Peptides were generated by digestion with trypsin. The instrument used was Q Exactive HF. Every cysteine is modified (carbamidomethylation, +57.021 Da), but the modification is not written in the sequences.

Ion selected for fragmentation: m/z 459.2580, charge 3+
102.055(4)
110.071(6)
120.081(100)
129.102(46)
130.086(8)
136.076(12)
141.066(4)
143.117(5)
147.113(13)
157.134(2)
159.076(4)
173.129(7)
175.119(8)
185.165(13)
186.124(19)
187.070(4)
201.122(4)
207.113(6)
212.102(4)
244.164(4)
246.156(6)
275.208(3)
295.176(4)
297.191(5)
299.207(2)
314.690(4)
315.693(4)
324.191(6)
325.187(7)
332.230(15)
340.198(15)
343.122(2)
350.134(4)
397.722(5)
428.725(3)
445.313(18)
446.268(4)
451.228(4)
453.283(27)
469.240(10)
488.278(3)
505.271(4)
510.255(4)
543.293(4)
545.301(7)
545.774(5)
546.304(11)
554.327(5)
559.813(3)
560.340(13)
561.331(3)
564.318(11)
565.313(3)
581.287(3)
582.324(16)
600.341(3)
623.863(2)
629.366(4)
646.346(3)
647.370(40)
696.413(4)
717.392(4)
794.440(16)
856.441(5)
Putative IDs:
* (ac)-SKGPGLFSDIGKK (99%)
Modifications: acetylation on the N-terminus
Chemical formula: C62H102N16O19
Calculated monoisotopic mass: 1374.7507 Da
Error: +1.1 ppm
Backbone bonds with an ion: 10 of 12
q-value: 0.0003
Precursor neutral mass: 1374.752 Da
Residues the ladder does not order: G3-G5
Marked peaks: 102.055 a(1); 120.081 Imm-F; 129.102 y(1)-H2O; 130.086 y(1)-NH3; 147.113 y(1); 186.124 int. KG; 212.102 int. GPG; 275.208 y(2); 299.207 int. IGK; 324.191 y(6)²⁺; 325.187 int. GPGL; 332.230 y(3); 340.198 int. KGPG; 350.134 int. FSD; 397.722 y(7)²⁺; 445.313 y(4); 451.228 b(5)-H2O; 469.240 b(5); 554.327 a(6); 559.813 y(11)²⁺; 560.340 y(5); 564.318 b(6)-H2O; 582.324 b(6); 623.863 y(12)²⁺; 629.366 y(6)-H2O; 647.370 y(6); 794.440 y(7)